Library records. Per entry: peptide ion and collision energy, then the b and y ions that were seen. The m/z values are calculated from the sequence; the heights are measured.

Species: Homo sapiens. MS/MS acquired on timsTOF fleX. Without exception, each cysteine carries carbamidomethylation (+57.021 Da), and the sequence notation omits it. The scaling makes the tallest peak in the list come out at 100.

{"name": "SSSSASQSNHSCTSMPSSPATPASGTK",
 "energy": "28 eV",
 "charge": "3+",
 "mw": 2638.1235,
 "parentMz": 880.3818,
 "MZ": [550.7828, 560.3038, 616.3030, 661.2573, 704.7733, 770.2936, 829.4414, 905.8520, 1003.5055, 1100.5582, 1110.4865, 1124.4657],
 "y": [100.0, 29.9, 37.7, 19.9, 33.3, 65.4, 23.8, 31.6, 17.3, 16.0, 22.9, 3.9],
 "label": ["y12++", "y6+", "y13++", "b13++", "b14++", "b15++", "y9+", "b18++", "y11+", "y12+", "y22++", "b23++"]}

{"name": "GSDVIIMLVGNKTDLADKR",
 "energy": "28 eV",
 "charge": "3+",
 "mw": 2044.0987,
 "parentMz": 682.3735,
 "MZ": [260.0877, 301.6847, 472.2402, 585.3243, 602.3621, 608.8359, 665.3779, 716.3647, 730.8981, 787.4402, 843.9822, 928.5172, 1117.5961],
 "y": [54.7, 78.4, 44.6, 59.7, 37.4, 57.6, 50.3, 33.1, 79.2, 89.9, 100.0, 17.3, 38.1],
 "label": ["b3+", "y5++", "b5+", "b6+", "y5+", "y11++", "y12++", "b7+", "y13++", "y14++", "y15++", "b9+", "y10+"]}

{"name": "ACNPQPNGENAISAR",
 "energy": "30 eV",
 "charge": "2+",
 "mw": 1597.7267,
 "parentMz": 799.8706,
 "MZ": [333.1881, 346.1180, 443.1707, 517.3093, 571.2293, 631.3522, 782.3250, 817.4163, 1028.5120, 1156.5706, 1253.6233],
 "y": [35.4, 48.5, 33.1, 29.2, 100.0, 49.2, 26.9, 64.6, 70.0, 19.2, 25.4],
 "label": ["y3+", "b3+", "b4+", "y5+", "b5+", "y6+", "b7+", "y8+", "y10+", "y11+", "y12+"]}

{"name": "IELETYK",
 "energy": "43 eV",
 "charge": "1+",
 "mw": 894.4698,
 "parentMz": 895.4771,
 "MZ": [310.1761, 356.2180, 411.2238, 485.2606, 540.2664, 653.3505, 749.3716],
 "y": [69.9, 65.0, 67.5, 81.9, 28.9, 100.0, 79.5],
 "label": ["y2+", "b3+", "y3+", "b4+", "y4+", "y5+", "b6+"]}

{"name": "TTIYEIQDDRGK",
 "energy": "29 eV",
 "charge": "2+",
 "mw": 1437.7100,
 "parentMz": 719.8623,
 "MZ": [608.2926, 718.3478, 721.3767, 831.4319, 960.4745, 1079.4891, 1123.5378, 1236.6219],
 "y": [45.8, 23.4, 86.2, 100.0, 63.8, 29.8, 34.0, 14.9],
 "label": ["b5+", "y6+", "b6+", "y7+", "y8+", "b9+", "y9+", "y10+"]}

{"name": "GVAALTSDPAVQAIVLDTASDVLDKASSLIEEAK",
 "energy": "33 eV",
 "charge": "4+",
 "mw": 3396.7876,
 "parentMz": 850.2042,
 "MZ": [299.1714, 412.2554, 513.3031, 600.3351, 715.3621, 802.9225, 838.4411, 883.4520, 946.4784, 947.5044, 982.5204, 1003.0204, 1052.5546, 1109.0967, 1181.6161, 1294.7002],
 "y": [43.0, 65.5, 56.3, 61.3, 23.9, 57.8, 47.9, 57.0, 43.7, 48.6, 41.6, 76.8, 49.3, 100.0, 16.2, 43.0],
 "label": ["b4+", "b5+", "b6+", "b7+", "b8+", "y15++", "y16++", "b10+", "y18++", "y9+", "b11+", "y19++", "y20++", "y21++", "b13+", "b14+"]}